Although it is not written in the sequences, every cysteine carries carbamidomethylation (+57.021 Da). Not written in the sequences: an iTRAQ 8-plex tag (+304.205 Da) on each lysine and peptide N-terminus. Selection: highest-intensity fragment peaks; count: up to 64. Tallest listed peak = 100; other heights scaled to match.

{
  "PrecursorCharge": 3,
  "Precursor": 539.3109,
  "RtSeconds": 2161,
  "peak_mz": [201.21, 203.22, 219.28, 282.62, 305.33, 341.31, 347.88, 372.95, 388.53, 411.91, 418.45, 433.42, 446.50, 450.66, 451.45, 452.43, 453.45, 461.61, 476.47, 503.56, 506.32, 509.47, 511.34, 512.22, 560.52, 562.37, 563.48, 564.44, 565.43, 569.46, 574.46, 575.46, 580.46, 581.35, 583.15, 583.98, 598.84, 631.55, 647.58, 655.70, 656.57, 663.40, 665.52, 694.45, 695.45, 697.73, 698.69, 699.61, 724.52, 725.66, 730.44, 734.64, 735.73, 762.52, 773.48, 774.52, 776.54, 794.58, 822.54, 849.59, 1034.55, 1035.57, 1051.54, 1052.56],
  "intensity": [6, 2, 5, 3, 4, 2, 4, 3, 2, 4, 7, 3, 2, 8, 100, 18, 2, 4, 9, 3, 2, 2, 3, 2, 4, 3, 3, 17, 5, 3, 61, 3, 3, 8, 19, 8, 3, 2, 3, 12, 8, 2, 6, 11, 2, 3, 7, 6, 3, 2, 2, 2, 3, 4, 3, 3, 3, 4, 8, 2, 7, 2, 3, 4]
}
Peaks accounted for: 433.42: y1-H2O; 451.45: y1; 452.43: y1 iso1; 476.47: b5²⁺; 564.44: y2; 565.43: y2 iso1; 574.46: b7-H2O²⁺; 581.35: b2; 583.15: y7²⁺; 665.52: y3; 694.45: b3; 695.45: b3 iso1; 794.58: y4; 822.54: b4; 1034.55: b6-H2O; 1052.56: b6
Proposed sequence: M(+15.99)ELQETIK - 0.99
Formula: C56[13C]14H122N16[15N]2O22S
Monoisotopic mass: 1614.9112 Da
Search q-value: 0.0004
Neutral mass: 1614.911 Da

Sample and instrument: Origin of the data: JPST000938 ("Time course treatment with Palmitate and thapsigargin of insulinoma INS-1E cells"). The sample was prepared from Rattus rattus. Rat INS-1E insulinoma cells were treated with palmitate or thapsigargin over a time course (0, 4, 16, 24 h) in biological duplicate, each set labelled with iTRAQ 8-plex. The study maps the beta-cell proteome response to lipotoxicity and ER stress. Recorded for this sample: material: INS-1E insulinoma cells; strain: INS-1E. Enzyme used for proteolysis: trypsin. Peptides were fragmented with CID and the spectra were recorded on LTQ Orbitrap Velos. Fragments were measured at unit resolution, so match them within 0.5 m/z.